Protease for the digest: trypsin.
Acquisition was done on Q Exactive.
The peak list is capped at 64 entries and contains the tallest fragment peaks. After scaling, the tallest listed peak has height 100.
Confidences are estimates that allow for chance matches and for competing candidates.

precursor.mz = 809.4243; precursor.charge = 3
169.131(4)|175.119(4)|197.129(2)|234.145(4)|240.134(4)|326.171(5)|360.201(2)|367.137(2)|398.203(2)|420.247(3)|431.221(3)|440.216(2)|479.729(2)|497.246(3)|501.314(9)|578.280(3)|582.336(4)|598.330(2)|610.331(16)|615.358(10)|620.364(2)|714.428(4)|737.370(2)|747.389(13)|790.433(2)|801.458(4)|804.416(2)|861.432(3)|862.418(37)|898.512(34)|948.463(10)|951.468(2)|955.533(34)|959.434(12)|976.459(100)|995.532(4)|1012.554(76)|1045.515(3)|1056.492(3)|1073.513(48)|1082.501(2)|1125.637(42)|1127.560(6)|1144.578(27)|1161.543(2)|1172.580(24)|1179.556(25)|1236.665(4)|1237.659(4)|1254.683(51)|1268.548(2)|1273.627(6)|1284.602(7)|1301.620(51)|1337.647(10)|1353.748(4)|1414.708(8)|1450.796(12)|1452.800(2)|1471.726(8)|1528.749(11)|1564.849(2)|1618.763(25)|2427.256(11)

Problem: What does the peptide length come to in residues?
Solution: 23 amino acid residues.

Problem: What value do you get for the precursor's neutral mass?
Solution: 2425.251 Da, i.e. (m/z − 1.00728) × 3.

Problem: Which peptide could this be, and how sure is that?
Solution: {"DRGPALHDNPVELGGPSVNPTKR": 0.95}

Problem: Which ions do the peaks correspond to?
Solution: b9 at 976.459 | y10 at 1012.554 | b12 at 1301.620 | y12 at 1254.683 | b10 at 1073.513 | y11 at 1125.637 | b8 at 862.418 | y8 at 898.512 | y9 at 955.533 | a11 at 1144.578 | b11 at 1172.580 | b6 at 610.331 | b7 at 747.389 | y14 at 1450.796 | b9-NH3 at 959.434 | b15 at 1528.749 | y5 at 615.358 | a9 at 948.463 | y4 at 501.314 | b13 at 1414.708 | b14 at 1471.726 | b12-NH3 at 1284.602 | a12 at 1273.627 | int(PVE) at 326.171 | a6 at 582.336 | y7 at 801.458 | y10-NH3 at 995.532 | y13 at 1353.748 | y1 at 175.119 | y6 at 714.428 | y12-NH3 at 1237.659 | y12-H2O at 1236.665 | a10 at 1045.515 | b5 at 497.246 | b10-NH3 at 1056.492 | b11-NH3++ at 578.280 | y15 at 1564.849 | int(PV) at 197.129 | int(NPVE) at 440.216 | y5-NH3 at 598.330 | int(PSVN) at 398.203 | int(HDN) at 367.137 | b9-H2O++ at 479.729

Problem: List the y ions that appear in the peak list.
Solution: y1, y4, y5, y6, y7, y8, y9, y10, y11, y12, y13, y14 and y15.